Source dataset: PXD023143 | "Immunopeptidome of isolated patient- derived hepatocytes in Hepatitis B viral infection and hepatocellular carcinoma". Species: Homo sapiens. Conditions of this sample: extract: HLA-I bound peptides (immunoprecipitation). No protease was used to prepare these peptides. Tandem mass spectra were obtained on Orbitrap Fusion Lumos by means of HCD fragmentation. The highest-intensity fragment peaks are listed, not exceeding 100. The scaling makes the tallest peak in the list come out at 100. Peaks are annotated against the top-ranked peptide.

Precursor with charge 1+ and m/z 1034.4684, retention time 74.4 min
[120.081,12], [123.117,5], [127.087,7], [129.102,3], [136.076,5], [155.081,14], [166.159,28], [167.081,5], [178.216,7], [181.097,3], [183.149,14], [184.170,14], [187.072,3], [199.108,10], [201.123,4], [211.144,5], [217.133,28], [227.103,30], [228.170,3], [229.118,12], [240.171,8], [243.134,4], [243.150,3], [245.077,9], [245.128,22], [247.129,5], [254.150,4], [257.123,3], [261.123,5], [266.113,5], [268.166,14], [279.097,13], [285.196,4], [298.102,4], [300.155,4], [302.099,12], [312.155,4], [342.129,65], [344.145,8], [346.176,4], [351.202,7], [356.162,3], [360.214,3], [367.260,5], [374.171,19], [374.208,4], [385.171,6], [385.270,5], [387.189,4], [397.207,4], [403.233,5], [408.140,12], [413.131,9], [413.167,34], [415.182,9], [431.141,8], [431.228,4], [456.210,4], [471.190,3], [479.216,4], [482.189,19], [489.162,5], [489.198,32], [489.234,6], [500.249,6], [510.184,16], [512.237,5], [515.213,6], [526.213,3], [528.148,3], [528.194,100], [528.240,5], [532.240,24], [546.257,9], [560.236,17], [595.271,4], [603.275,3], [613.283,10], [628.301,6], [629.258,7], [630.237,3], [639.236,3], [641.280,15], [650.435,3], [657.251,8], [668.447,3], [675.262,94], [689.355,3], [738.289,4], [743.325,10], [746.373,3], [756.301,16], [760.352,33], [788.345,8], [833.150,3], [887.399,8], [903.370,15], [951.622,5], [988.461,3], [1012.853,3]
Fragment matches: 247.129 [y2 +DL], 360.214 [y3 +I], 887.399 [y8], 245.128 [b2 +FP], 374.171 [b3 +E], 489.198 [b4 +D], 560.236 [b5 +A], 675.262 [b6 +D], 788.345 [b7 +I], 903.370 [b8 +D], 229.118 [y2-H2O], 471.190 [b4-H2O], 657.251 [b6-H2O], 217.133 [a2], 346.176 [a3], 532.240 [a5], 760.352 [a7], 300.155 [int(ADI)], 302.099 [int(DAD)], 342.129 [int(PED)], 344.145 [int(DID)], 413.167 [int(PEDA)], 415.182 [int(DADI)], 431.141 [int(EDAD)], 528.194 [int(PEDAD)], 641.280 [int(PEDADI)], 120.081 [F immonium]
Leading candidate: FPEDADIDL (0.99)
Precursor error: +0.7 ppm; Intensity explained: 55%; Taxon: Homo sapiens; Order taken from the database: none